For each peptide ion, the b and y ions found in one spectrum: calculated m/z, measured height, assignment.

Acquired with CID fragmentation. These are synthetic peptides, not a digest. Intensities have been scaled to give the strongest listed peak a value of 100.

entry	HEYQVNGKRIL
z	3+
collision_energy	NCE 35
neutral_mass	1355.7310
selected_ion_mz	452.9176
132.102(1) <y1>
134.058(1) <b2++>
201.147(1) <y3++>
245.186(2) <y2>
265.195(8) <y4++>
267.109(29) <b2>
279.619(13) <b4++>
293.705(13) <y5++>
329.153(4) <b5++>
350.727(16) <y6++>
386.175(5) <b6++>
400.261(26) <y7++>
401.287(21) <y3>
430.172(12) <b3>
464.290(3) <y8++>
529.382(8) <y4>
545.822(100) <y9++>
556.783(5) <b9++>
558.231(52) <b4>
586.404(46) <y5>
610.343(91) <y10++>
613.325(9) <b10++>
657.299(18) <b5>
700.446(38) <y6>
771.342(3) <b6>
799.515(8) <y7>
828.363(1) <b7>
927.573(1) <y8>
956.458(1) <b8>

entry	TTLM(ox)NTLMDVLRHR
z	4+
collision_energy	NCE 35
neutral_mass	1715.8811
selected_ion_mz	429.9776
175.119(6) <y1>
194.459(1) <y4+++>
203.103(10) <b2>
227.482(6) <y5+++>
234.643(1) <y3++>
265.824(1) <y6+++>
291.185(1) <y4++>
309.504(3) <y7+++>
312.178(1) <y2>
316.187(3) <b3>
340.719(8) <y5++>
347.199(5) <y8+++>
380.882(2) <y9+++>
398.233(10) <y6++>
463.753(100) <y7++>
467.908(1) <y11+++>
468.279(1) <y3>
505.603(9) <y12+++>
520.295(64) <y8++>
539.285(3) <y13+++>
570.819(3) <y9++>
577.265(2) <b5>
581.363(1) <y4>
627.840(1) <y10++>
678.313(10) <b6>
680.431(1) <y5>
701.358(1) <y11++>
703.363(1) <b12++>
757.900(1) <y12++>
791.397(1) <b7>
808.424(1) <y13++>
922.437(1) <b8>
926.499(1) <y7>
1037.464(1) <b9>

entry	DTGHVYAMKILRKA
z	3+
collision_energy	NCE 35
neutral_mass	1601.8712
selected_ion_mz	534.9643
206.085(1) <b4++>
217.082(7) <b2>
218.150(8) <y2>
244.171(2) <y4++>
255.619(1) <b5++>
274.103(1) <b3>
300.713(29) <y5++>
337.151(1) <b6++>
364.761(17) <y6++>
374.251(13) <y3>
411.162(14) <b4>
430.281(11) <y7++>
438.189(4) <b8++>
465.799(13) <y8++>
487.335(60) <y4>
502.237(3) <b9++>
510.231(18) <b5>
547.331(34) <y9++>
558.779(10) <b10++>
596.865(49) <y10++>
600.419(76) <y5>
615.321(4) <b11++>
665.395(23) <y11++>
673.294(7) <b6>
693.372(8) <b12++>
693.906(100) <y12++>
728.514(24) <y6>
744.331(23) <b7>
744.429(23) <y13++>
757.419(9) <b13++>
859.555(5) <y7>
875.372(33) <b8>
930.592(3) <y8>
1003.467(5) <b9>
1093.655(2) <y9>
1116.551(1) <b10>
1192.724(1) <y10>
1229.635(1) <b11>

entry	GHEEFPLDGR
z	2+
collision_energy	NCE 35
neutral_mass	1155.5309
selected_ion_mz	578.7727
175.119(7) <y1>
195.088(33) <b2>
232.140(39) <y2>
279.156(1) <y5++>
324.130(25) <b3>
347.167(7) <y3>
349.151(1) <b6++>
417.211(2) <y7++>
453.173(31) <b4>
460.251(5) <y4>
463.206(8) <b8++>
491.717(2) <b9++>
550.262(12) <y9++>
557.304(83) <y5>
600.241(41) <b5>
697.294(2) <b6>
704.373(53) <y6>
810.378(6) <b7>
833.415(52) <y7>
925.405(39) <b8>
962.458(100) <y8>
982.427(3) <b9>

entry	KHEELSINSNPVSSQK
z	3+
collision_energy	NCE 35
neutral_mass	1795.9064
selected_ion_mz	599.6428
198.106(1) <b3++>
225.121(1) <y4++>
262.627(1) <b4++>
266.161(2) <b2>
275.171(1) <y2>
319.169(1) <b5++>
323.182(29) <y6++>
362.203(7) <y3>
380.203(5) <y7++>
395.204(4) <b3>
419.227(16) <b7++>
423.719(3) <y8++>
449.235(16) <y4>
476.248(25) <b8++>
480.741(13) <y9++>
519.764(22) <b9++>
524.246(4) <b4>
537.283(11) <y10++>
548.304(8) <y5>
576.786(87) <b10++>
580.799(10) <y11++>
625.312(5) <b11++>
637.330(15) <b5>
637.341(15) <y12++>
645.357(100) <y6>
674.846(16) <b12++>
701.862(2) <y13++>
718.362(7) <b13++>
724.362(10) <b6>
759.400(18) <y7>
761.878(3) <b14++>
766.384(5) <y14++>
825.908(17) <b15++>
834.913(5) <y15++>
837.446(13) <b7>
846.432(17) <y8>
951.489(7) <b8>
960.474(14) <y9>
1038.521(3) <b9>
1073.559(1) <y10>
1152.564(5) <b10>
1160.591(1) <y11>
1402.717(1) <y13>

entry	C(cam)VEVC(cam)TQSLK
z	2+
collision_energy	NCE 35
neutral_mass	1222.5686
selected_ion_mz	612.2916
260.106(25) <b2>
260.197(25) <y2>
347.229(8) <y3>
368.687(1) <y6++>
389.149(32) <b3>
418.221(1) <y7++>
475.287(5) <y4>
482.742(1) <y8++>
488.217(15) <b4>
532.276(1) <y9++>
576.335(14) <y5>
648.248(3) <b5>
736.366(53) <y6>
749.296(2) <b6>
835.434(46) <y7>
877.354(4) <b7>
964.386(100) <b8>
964.477(100) <y8>
1063.545(1) <y9>
1077.470(3) <b9>